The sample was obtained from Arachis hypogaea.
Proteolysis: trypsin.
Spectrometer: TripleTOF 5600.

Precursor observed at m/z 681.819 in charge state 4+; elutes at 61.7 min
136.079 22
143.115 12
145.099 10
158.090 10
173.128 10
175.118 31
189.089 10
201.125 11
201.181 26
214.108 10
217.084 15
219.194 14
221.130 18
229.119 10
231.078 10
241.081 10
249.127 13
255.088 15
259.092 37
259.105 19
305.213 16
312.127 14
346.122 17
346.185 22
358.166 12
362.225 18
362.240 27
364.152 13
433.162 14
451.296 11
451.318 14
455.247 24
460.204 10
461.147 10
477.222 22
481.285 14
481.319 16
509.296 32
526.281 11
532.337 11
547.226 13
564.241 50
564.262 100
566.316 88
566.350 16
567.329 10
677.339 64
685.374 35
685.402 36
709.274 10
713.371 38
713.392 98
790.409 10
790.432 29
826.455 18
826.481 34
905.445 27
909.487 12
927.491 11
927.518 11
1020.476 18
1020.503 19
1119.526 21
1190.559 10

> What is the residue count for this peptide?
Residue count: 22.

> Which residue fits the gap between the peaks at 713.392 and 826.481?
A residue mass of 113.084, that of leucine or isoleucine (L/I), matches the observed gap of 113.089.

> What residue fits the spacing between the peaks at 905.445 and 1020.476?
The difference is 115.031, which corresponds to aspartate (D), residue mass 115.027.

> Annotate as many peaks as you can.
y1 175.12 | y3 346.19 | y4 477.22 | y5 564.26 | y6 677.34 | y7 790.43 | y8 905.45 | y9 1020.48 | y10 1119.53 | b1 362.24 | b2 509.30 | b3 566.32 | b4 713.39 | b5 826.48 | b6 927.52 | y1-NH3 158.09 | y4-NH3 460.20 | y5-NH3 547.23 | internal LS-CO 173.13 | internal LS 201.13 | internal DL 229.12 | internal EE-H2O 241.08 | internal EE 259.09 | internal SEE 346.12 | internal TFD 364.15 | internal DSEE 461.15 | whole tag 305.21

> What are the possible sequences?
[iTRAQ8plex]-GFGFITFDSEEAVDDLLSMGNR (99%)

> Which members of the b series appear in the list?
b1, b2, b3, b4, b5 and b6.

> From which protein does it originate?
RRM domain-containing protein (Ahy_B05g074493, A0A444YZ31), residues 2504 to 2525; it is shared, with other genes numbering 1.

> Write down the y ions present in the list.
y1, y3, y4, y5, y6, y7, y8, y9 and y10.